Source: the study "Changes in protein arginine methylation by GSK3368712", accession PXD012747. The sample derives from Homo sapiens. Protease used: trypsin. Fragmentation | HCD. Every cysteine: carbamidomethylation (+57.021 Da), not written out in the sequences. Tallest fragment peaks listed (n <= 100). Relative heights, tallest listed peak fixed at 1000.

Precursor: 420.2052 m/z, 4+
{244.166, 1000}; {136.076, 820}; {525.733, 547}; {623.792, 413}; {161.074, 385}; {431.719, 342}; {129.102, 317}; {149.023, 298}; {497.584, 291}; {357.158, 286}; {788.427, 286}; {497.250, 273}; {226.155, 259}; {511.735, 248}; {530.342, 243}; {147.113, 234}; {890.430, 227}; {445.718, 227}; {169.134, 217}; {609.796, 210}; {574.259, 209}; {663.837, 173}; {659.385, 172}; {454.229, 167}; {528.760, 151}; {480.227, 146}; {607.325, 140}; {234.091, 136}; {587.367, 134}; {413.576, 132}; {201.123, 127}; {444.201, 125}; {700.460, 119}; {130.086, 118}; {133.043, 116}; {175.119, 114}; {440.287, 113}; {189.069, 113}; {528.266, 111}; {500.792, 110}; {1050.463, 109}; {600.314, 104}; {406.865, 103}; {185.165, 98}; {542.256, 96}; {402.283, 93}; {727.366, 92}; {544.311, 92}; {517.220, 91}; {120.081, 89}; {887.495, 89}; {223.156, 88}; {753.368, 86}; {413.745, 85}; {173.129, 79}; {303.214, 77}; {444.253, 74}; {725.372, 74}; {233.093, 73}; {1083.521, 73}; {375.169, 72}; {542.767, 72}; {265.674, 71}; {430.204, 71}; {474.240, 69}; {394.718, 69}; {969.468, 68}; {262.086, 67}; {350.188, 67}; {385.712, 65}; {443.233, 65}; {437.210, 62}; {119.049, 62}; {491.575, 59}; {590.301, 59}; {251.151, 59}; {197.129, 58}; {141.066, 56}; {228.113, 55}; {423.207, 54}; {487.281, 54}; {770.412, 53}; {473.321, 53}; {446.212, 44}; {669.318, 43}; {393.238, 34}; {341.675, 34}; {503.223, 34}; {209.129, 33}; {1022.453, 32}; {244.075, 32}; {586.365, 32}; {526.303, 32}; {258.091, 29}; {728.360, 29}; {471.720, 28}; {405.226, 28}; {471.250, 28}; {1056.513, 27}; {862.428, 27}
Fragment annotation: 147.113 is y1, 244.166 is y2, 440.287 is y4, 600.314 is y5, 663.837 is y10^2, 497.250 is y11^3, 189.069 is b2, 129.102 is y1-H2O, 130.086 is y1-NH3, 226.155 is y2-H2O, 161.074 is a2, 357.158 is internal CPV, 590.301 is internal YNQR(me2), 133.043 is imm. C(cam), 136.076 is imm. Y, 497.584 is y11^3 iso1
Top hit: GMYNQR(me2)YHCPVPK
P(correct): 80%
Neutral mass: 1676.792 Da